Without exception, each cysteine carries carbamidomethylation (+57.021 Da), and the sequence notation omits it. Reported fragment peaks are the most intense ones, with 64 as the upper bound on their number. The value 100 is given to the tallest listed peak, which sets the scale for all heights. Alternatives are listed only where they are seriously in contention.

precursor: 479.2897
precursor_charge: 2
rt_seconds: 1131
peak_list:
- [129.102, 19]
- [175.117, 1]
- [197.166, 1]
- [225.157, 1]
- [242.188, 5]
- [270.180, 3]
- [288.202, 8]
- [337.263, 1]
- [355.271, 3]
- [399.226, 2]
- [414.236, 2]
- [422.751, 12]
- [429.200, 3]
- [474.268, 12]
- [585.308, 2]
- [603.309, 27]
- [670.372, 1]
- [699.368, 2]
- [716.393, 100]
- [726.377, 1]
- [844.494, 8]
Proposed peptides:
- IKLEGELR | near certain
Modifications: none; Precursor error: -0.7 ppm; Share of listed intensity explained: 88%; Bonds covered: 6 of 7; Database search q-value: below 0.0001; Neutral mass: 956.565 Da; Residues whose order the peaks leave open: G5-E6
Peak identities: y1 175.117; b2-NH3 225.157; b2 242.188; y2 288.202; b3-H2O 337.263; b3 355.271; y7-NH3²⁺ 414.236; y7²⁺ 422.751; int LEGE 429.200; y4 474.268; y5-H2O 585.308; y5 603.309; b6 670.372; y6-NH3 699.368; y6 716.393; y7 844.494

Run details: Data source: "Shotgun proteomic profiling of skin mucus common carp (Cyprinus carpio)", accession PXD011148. The biological material was derived from Cyprinus carpio. Mucus solubilized in urea/thiourea/CHAPS lysis buffer, sonicated; 1D SDS-PAGE, silver staining, in-gel trypsin digestion; nano-LC on a 25 cm PepMap C18 column, TripleTOF 5600+ with IDA library runs and SWATH quantification. Experimental condition: material: skin mucus; treatment: non-exposed control; group: non-exposed control. The sample was digested using trypsin. Instrument used: TripleTOF 5600.